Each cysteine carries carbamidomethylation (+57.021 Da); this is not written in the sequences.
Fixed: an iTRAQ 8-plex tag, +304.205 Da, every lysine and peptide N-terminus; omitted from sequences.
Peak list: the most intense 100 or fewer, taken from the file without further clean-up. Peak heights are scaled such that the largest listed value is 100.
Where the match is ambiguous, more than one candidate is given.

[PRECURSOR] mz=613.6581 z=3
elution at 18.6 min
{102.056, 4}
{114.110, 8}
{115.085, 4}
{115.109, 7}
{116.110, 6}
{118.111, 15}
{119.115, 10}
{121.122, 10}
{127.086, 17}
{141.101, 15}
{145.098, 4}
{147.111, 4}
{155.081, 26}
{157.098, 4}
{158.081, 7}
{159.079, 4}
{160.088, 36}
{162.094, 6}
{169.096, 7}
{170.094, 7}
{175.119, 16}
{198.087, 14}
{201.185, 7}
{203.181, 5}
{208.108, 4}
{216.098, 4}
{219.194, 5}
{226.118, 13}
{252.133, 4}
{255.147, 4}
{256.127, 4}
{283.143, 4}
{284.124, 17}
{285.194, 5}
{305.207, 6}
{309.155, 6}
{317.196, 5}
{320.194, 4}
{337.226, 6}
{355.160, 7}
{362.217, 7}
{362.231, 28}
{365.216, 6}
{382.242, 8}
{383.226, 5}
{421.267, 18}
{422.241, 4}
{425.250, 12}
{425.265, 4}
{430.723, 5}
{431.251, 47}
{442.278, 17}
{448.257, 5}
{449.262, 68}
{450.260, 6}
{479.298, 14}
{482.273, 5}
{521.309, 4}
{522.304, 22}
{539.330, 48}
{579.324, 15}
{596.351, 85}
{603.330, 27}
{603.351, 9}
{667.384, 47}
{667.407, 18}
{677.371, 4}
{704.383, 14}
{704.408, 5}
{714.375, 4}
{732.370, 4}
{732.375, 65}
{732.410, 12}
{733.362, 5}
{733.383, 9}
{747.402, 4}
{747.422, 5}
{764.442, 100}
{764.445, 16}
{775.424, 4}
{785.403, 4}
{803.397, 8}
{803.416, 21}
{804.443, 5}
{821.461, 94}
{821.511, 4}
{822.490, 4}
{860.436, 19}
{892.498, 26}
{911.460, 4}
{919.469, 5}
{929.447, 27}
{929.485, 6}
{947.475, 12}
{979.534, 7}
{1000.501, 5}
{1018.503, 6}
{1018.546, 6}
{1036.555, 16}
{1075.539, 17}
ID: GSPGEAGSAGPAGPPGLR
Est. probability: 99%
PTMs: only the fixed ones | Molecular formula: C71[13C]7H127N24[15N]O26 | Monoisotopic mass: 1837.9589 Da | Precursor mass error: -3.5 ppm | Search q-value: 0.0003 | Source protein: Collagen alpha-2(I) chain (Col1a2, Q01149) | Location: 388-405 | Taxon: Mus musculus | Measured neutral mass: 1837.952 Da | Stretches of unproven order: P3-G4, P15-L17
Fragment assignments: 102.06 (immonium E), 114.11 (reporter ion), 115.11 (reporter ion), 116.11 (reporter ion), 118.11 (reporter ion), 119.12 (reporter ion), 121.12 (reporter ion), 127.09 (int. PG-CO), 141.10 (int. PA-CO), 155.08 (int. PG), 169.10 (int. PA), 175.12 (y1), 198.09 (int. AGS-H2O), 216.10 (int. AGS), 226.12 (int. AGP), 252.13 (int. GPP), 284.12 (int. PGE), 309.16 (int. GPPG), 355.16 (int. PGEA), 362.23 (b1), 365.22 (int. PPGL), 421.27 (a2), 425.25 (y4-NH3), 431.25 (b2-H2O), 442.28 (y4), 449.26 (b2), 522.30 (y5-NH3), 539.33 (y5), 579.32 (y6-NH3), 596.35 (y6), 603.33 (b4), 667.38 (y7), 704.38 (a5), 714.38 (b5-H2O), 732.38 (b5), 733.38 (b5 isotope), 747.42 (y8-NH3), 764.44 (y8), 775.42 (a6), 785.40 (b6-H2O), 803.42 (b6), 804.44 (y9-NH3), 821.46 (y9), 860.44 (b7), 892.50 (y10), 929.45 (b8-H2O), 947.48 (b8), 979.53 (y11), 1000.50 (b9-H2O), 1018.50 (b9), 1018.55 (y12-H2O), 1036.56 (y12), 1075.54 (b10)

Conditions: The specimen is from Mus musculus. Sample conditions: material: cultured fibroblast cells; time: 24 h treatment; medium: DMEM with 10% fetal bovine serum; mixed in run: normal NIH-3T3 and Ras-transformed NIH-3T3 cells treated with vehicle (DMSO), geldanamycin, PU-H71 or pochoxime A. The peptides result from digestion with trypsin. Measurements were performed with TripleTOF 5600 as the instrument.